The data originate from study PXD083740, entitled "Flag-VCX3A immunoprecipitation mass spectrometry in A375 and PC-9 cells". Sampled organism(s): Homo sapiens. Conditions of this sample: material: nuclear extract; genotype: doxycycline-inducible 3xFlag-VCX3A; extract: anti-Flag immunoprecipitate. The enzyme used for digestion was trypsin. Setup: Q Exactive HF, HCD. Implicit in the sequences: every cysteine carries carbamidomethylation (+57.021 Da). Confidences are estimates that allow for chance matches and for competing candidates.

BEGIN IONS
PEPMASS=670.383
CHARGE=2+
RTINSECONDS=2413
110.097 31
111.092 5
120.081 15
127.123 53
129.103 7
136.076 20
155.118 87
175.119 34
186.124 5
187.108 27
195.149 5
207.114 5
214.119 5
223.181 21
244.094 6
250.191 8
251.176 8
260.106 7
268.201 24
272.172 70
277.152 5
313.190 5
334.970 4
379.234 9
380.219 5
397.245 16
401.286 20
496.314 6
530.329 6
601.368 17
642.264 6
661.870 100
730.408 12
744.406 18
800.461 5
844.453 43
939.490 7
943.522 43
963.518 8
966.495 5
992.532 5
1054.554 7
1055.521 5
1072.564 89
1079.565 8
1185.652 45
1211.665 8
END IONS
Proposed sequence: (+26.02)-KLEVNEAELLR
Est. probability: 0.90
Runners-up: nothing close
Intensity explained: 69% | Backbone bonds with an ion: 9 of 10 | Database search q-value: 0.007 | Source protein: Caveolae-associated protein 1 (CAVIN1, Q6NZI2) | Position in protein: 137-147 | Organism: Homo sapiens | Measured neutral mass: 1338.751 Da
Interpreted peaks: 127.123 a1; 155.118 b1; 175.119 y1; 186.124 int(VN-CO); 214.119 int(VN); 244.094 int(NE); 250.191 b2-H2O; 251.176 b2-NH3; 268.201 b2; 379.234 b3-H2O; 380.219 b3-NH3; 397.245 b3; 401.286 y3; 496.314 b4; 530.329 y4; 601.368 y5; 661.870 parent-NH3^2+; 730.408 y6; 844.453 y7; 939.490 b8; 943.522 y8; 1054.554 y9-H2O; 1072.564 y9; 1185.652 y10